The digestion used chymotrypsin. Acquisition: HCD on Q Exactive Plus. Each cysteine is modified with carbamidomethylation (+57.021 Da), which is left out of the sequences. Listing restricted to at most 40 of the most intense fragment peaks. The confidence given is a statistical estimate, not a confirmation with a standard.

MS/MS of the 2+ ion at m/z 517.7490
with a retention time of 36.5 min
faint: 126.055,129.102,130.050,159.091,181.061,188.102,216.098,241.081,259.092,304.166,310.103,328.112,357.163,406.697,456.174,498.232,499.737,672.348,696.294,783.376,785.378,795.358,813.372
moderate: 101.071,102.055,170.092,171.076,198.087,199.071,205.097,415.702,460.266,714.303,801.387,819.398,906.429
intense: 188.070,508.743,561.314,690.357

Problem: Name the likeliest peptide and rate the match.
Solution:
1) QSEETRVW	99%

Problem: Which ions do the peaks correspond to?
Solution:
a1: 101.071
Imm-E: 102.055
Imm-W: 159.091
a2: 188.102
b2-H2O: 198.087
b2-NH3: 199.071
y1: 205.097
b2: 216.098
internal-EE-H2O: 241.081
internal-EE: 259.092
y2: 304.166
b3-NH3: 328.112
b6-H2O^2+: 357.163
b7-H2O^2+: 406.697
b7^2+: 415.702
b4-H2O: 456.174
y3: 460.266
precursor-H2O^2+: 508.743
y4: 561.314
y5-H2O: 672.348
y5: 690.357
b6-NH3: 714.303
y6-H2O: 801.387
b7-NH3: 813.372
y6: 819.398
y7: 906.429

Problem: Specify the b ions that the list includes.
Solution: b2 and b7.

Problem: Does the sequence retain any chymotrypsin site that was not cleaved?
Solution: Missed sites: 0.

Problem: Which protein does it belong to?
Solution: Calcium/calmodulin-dependent protein kinase type II subunit beta (CAMK2B, Q13554), residues 636 to 643 (other genes whose proteins hold it: 3).